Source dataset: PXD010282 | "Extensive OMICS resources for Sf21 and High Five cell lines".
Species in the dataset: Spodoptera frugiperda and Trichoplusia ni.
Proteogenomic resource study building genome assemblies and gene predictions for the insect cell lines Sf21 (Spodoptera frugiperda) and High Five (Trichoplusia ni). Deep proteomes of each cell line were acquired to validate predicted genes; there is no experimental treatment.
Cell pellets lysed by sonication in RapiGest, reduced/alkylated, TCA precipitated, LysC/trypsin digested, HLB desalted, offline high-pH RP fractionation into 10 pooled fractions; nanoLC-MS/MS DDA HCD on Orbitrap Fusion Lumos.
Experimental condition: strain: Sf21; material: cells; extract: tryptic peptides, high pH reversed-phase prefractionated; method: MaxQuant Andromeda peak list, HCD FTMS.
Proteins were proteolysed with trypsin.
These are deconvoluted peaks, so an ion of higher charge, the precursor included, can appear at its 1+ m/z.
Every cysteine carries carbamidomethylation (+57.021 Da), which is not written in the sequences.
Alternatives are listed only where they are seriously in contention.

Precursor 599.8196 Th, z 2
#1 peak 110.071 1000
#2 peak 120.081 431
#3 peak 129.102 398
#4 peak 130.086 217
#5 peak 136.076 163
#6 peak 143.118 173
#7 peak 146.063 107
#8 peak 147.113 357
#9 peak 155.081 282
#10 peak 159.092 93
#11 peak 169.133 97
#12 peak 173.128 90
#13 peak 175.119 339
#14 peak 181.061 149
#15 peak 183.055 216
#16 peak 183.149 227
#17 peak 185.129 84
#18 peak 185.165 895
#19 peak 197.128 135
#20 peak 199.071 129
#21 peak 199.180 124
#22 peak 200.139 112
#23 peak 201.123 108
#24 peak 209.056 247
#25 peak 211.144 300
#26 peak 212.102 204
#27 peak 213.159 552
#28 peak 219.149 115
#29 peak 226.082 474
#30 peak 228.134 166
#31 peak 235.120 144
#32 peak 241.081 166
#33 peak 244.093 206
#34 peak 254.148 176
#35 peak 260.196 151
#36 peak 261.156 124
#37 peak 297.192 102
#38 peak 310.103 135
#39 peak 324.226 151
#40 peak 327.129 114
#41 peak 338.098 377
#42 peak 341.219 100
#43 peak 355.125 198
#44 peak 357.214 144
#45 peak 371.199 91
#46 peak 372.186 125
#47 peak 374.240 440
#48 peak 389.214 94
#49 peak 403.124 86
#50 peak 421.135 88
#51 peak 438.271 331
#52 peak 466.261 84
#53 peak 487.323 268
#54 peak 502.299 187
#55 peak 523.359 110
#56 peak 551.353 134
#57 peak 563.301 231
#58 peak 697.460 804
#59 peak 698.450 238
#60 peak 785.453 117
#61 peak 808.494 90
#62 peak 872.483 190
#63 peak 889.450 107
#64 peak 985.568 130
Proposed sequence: ENEEPLINLK (confidence 99%)
Mods: none; Error: +0.4 ppm; Bond coverage: 6 of 9; Order not fixed by the main ion series: E1-N2, P5-L6
Peak identities: {"147.113": "y1", "260.196": "y2", "374.240": "y3", "487.323": "y4", "697.460": "y6", "244.093": "b2", "129.102": "y1-H2O", "130.086": "y1-NH3", "357.214": "y3-NH3", "808.494": "y7-H2O", "226.082": "b2-H2O", "355.125": "b3-H2O", "324.226": "internal PLI", "341.219": "internal LIN", "438.271": "internal PLIN", "551.353": "internal PLINL"}